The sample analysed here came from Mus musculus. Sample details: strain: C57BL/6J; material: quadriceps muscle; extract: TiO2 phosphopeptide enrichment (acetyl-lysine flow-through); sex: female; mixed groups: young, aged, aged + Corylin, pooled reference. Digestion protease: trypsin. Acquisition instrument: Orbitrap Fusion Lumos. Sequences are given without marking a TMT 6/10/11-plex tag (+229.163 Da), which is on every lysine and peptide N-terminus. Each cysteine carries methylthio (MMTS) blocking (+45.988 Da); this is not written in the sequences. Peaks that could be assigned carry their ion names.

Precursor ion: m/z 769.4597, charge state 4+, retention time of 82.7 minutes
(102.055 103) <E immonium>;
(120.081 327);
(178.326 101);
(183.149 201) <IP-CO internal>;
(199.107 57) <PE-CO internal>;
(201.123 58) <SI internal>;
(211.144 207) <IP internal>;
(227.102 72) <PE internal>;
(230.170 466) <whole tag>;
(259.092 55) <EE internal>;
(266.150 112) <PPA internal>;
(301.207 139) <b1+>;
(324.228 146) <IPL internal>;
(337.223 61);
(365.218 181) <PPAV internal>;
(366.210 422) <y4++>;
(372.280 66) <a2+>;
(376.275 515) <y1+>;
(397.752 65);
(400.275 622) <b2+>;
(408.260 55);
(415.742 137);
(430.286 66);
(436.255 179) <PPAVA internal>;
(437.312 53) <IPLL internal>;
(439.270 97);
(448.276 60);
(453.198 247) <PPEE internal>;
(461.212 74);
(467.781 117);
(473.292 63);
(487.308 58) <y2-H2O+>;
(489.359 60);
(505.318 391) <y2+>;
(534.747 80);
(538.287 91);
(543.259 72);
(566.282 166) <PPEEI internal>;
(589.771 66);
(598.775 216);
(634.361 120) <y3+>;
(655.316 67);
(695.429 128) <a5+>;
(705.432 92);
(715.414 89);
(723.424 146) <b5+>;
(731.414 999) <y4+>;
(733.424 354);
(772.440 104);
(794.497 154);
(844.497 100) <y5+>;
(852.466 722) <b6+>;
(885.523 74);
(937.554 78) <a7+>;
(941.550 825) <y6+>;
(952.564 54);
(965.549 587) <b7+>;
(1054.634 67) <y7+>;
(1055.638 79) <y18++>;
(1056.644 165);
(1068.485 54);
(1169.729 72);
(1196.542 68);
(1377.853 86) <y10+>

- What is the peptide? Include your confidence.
  1) AVPPEEIPPAVAPSIPLLLPLPEEK - 99%